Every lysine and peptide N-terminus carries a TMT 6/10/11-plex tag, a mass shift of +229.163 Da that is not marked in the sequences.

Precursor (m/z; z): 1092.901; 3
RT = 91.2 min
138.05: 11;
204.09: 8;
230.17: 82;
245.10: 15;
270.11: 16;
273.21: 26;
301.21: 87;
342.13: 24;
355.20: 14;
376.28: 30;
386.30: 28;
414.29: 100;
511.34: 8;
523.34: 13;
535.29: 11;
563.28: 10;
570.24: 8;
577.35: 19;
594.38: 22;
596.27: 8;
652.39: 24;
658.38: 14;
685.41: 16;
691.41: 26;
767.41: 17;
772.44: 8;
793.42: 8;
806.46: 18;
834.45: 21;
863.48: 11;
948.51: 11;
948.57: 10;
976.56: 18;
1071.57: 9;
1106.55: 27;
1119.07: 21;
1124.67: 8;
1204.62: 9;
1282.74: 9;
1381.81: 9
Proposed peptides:
1. ALPM(ox)PDGLPEDIDNGDVSAKDEFK (prob. 0.99)
Calculated monoisotopic mass: 3275.6840 Da
Species: Drosophila melanogaster
Observed mass: 3275.681 Da
Order not shown by the fragments: P5-L8, P9-D11, I12-D13, N14-D16, S18-A19
Interpreted peaks:
230.17 → whole tag
245.10 → int. PM(ox)
270.11 → int. PDG
273.21 → a1+
301.21 → b1+
342.13 → int. PED
376.28 → y1+
386.30 → a2+
414.29 → b2+
511.34 → b3+
523.34 → y2+
570.24 → int. PEDID
594.38 → b4-CH4SO+
652.39 → y3+
658.38 → b4+
691.41 → y8++
767.41 → y4+
806.46 → b6-CH4SO+
834.45 → y11++
863.48 → b7-CH4SO+
948.51 → y13++
976.56 → b8-CH4SO+
1071.57 → p-CH4SO+++
1119.07 → y16++
1124.67 → y5+
1282.74 → y7+
1381.81 → y8+

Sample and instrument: organism=Drosophila melanogaster. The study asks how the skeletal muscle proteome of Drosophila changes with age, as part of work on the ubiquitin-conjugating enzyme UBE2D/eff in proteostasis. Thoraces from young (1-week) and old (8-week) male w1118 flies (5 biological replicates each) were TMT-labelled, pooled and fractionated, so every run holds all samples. Thoraces (50 per sample) homogenised in 8 M urea, LysC/trypsin digestion, TMT 10-plex labelling, pooled, basic pH reverse-phase fractionation, acidic pH C18 nanoLC-MS/MS on Orbitrap Fusion, data-dependent HCD. Digested with trypsin. Instrument = Orbitrap Fusion; fragmentation = HCD.